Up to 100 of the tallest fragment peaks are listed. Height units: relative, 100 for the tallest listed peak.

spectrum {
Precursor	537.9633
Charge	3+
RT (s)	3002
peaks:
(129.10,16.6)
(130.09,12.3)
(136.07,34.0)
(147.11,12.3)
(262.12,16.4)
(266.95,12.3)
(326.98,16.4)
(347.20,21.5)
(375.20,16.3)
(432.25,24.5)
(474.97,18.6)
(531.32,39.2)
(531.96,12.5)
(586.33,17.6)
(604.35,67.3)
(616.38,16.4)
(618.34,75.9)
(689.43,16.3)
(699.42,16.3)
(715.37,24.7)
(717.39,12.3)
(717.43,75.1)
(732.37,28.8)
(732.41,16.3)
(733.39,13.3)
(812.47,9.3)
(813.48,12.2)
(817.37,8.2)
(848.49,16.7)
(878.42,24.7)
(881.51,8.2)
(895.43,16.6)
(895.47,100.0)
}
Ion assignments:
147.11  y_1 +K
432.25  y_4 +DAV
531.32  y_5 +V
618.34  y_6 +S
895.47  y_8 +YN
604.35  b_6
717.43  b_7 +I
733.39  b_14++
129.10  y_1-H2O
715.37  y_7-NH3
878.42  y_8-NH3
586.33  b_6-H2O
699.42  b_7-H2O
531.96  prec-H2O+++
262.12  internal GFG
Leading candidate: TKGFGLIYNSVDAVK, probability 90%
Monoisotopic mass: 1610.8668 Da
Intensity explained: 65%
Cleavages seen: 6 of 14
Observed mass: 1610.868 Da
Stretches of unproven order: T1-L6, Y8-N9, D12-V14

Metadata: The enzyme used for digestion was trypsin.